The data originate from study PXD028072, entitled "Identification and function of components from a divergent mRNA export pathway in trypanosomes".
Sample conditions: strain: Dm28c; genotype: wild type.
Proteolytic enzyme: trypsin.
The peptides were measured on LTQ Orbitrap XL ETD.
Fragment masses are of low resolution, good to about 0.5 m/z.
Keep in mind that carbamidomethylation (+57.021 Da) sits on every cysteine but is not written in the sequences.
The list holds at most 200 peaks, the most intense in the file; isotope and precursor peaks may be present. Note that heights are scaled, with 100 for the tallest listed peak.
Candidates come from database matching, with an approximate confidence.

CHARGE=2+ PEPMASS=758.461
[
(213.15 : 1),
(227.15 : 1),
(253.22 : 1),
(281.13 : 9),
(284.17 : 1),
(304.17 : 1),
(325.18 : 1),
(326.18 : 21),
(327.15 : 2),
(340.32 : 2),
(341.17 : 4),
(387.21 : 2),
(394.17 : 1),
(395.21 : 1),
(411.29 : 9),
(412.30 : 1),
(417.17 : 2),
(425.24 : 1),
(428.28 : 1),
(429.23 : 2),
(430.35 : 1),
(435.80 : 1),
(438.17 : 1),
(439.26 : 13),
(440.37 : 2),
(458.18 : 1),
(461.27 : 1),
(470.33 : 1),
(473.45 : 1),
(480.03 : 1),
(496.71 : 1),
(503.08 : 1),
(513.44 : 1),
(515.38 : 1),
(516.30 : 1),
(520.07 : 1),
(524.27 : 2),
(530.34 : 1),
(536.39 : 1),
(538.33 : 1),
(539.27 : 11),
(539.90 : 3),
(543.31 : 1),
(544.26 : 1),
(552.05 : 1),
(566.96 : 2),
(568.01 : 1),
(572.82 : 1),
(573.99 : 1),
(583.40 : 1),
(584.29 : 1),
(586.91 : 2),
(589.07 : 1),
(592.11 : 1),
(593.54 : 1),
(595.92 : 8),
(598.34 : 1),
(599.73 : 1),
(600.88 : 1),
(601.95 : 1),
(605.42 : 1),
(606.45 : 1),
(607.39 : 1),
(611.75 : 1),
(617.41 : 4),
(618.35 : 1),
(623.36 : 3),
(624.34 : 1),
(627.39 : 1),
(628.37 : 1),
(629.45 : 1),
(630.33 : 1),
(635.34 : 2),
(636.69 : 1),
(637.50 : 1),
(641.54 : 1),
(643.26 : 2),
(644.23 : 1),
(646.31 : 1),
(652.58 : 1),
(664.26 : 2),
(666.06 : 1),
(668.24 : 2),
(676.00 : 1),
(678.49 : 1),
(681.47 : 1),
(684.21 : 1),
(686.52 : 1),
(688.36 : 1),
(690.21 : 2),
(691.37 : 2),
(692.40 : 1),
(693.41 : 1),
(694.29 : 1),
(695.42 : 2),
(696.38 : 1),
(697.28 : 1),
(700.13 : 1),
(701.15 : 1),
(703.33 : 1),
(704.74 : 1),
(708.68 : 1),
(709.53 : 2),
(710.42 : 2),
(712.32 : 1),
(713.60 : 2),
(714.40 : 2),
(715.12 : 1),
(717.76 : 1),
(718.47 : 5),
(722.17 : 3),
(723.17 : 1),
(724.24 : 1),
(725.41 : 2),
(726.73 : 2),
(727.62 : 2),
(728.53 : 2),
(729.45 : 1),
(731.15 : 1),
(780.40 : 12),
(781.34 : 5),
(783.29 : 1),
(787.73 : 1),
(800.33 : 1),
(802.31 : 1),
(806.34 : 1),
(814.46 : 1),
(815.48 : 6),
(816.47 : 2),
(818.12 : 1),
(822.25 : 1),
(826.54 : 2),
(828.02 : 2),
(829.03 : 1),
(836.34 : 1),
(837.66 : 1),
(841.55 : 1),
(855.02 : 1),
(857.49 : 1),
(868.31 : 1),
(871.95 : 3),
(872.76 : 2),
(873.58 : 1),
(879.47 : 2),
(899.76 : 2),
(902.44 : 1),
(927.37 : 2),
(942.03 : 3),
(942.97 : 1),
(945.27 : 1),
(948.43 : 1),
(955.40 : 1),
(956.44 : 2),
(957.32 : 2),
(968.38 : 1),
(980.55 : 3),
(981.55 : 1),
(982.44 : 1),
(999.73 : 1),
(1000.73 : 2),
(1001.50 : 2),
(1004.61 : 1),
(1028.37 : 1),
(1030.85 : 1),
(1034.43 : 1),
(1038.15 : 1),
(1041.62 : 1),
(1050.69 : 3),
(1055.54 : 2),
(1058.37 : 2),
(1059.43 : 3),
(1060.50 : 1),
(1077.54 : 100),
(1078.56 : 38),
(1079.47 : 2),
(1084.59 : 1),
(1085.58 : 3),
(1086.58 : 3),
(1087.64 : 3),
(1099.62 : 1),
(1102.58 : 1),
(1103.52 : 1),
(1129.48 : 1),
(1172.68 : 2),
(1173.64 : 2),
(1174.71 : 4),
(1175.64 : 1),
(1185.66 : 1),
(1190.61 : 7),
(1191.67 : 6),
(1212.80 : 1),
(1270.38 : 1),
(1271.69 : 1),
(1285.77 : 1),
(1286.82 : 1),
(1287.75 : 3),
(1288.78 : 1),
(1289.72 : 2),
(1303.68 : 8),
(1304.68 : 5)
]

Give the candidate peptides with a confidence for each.
VILLPTVYTVLER
Conf.: almost certain

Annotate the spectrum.
m/z 326.18: b3
m/z 411.29: a4
m/z 417.17: y3
m/z 439.26: b4
m/z 539.27: y9++
m/z 595.92: y10++
m/z 617.41: y5
m/z 618.35: y5 isotope
m/z 718.47: b7-H2O
m/z 780.40: y6
m/z 781.34: y6 isotope
m/z 879.47: y7
m/z 980.55: y8
m/z 981.55: y8 isotope
m/z 1059.43: y9-H2O
m/z 1060.50: y9-H2O isotope
m/z 1077.54: y9
m/z 1078.56: y9 isotope
m/z 1173.64: y10-NH3
m/z 1190.61: y10
m/z 1191.67: y10 isotope
m/z 1303.68: y11
m/z 1304.68: y11 isotope